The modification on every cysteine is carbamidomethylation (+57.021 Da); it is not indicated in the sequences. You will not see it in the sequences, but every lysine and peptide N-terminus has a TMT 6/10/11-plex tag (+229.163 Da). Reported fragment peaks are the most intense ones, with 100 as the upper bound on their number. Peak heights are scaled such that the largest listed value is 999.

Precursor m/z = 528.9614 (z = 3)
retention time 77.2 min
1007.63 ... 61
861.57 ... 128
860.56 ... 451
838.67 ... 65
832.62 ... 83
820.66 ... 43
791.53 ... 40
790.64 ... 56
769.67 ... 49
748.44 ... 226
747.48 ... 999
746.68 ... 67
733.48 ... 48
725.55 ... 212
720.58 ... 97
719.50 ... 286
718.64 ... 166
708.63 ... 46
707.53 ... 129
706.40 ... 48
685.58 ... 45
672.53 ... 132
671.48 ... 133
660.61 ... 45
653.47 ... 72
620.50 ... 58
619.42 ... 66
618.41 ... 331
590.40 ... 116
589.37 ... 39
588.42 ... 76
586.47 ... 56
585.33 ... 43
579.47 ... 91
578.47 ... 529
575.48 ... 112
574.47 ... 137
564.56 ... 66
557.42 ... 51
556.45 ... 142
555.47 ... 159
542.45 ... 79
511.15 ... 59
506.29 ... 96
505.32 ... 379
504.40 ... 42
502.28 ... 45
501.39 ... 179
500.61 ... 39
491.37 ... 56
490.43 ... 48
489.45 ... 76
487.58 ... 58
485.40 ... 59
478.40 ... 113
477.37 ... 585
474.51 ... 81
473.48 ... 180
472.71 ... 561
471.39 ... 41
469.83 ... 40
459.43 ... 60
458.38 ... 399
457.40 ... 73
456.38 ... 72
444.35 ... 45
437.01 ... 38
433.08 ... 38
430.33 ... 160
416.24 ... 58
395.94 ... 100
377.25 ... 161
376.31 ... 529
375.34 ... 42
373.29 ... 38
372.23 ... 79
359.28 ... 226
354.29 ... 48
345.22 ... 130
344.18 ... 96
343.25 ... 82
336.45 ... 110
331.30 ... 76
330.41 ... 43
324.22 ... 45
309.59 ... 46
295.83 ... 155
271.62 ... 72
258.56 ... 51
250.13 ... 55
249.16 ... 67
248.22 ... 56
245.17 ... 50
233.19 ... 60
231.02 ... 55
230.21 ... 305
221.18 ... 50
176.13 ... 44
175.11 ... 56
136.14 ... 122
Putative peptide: DCIELFTTK, probability 99%
Mods: only the fixed ones
Elemental formula: C65[13C]8H119N13[15N]2O21S
Calculated mass: 1583.8635 Da
Precursor error: -0.7 ppm
Backbone bonds with an ion: 8 of 8
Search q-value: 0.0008
From protein: Ubiquitin carboxyl-terminal hydrolase 15 (USP15, Q9Y4E8)
Position in protein: 790-798
Organism: Homo sapiens
Residues whose order the peaks leave open: none
Annotated peaks:
345.22: b1
359.28: y1-NH3
376.31: y1
377.25: y1 13C
477.37: y2
478.40: y2 13C
505.32: b2
506.29: b2 13C
578.47: y3
579.47: y3 13C
590.40: a3
618.41: b3
619.42: b3 13C
707.53: y4-H2O
708.63: y4-H2O 13C
725.55: y4
747.48: b4
748.44: b4 13C
838.67: y5
860.56: b5
861.57: b5 13C
1007.63: b6

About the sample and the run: The sample was sourced from Homo sapiens. The proteins were cleaved with trypsin. Note that the data were acquired on Orbitrap Fusion with HCD fragmentation. Low-resolution MS/MS; allow 0.5 m/z on fragment masses.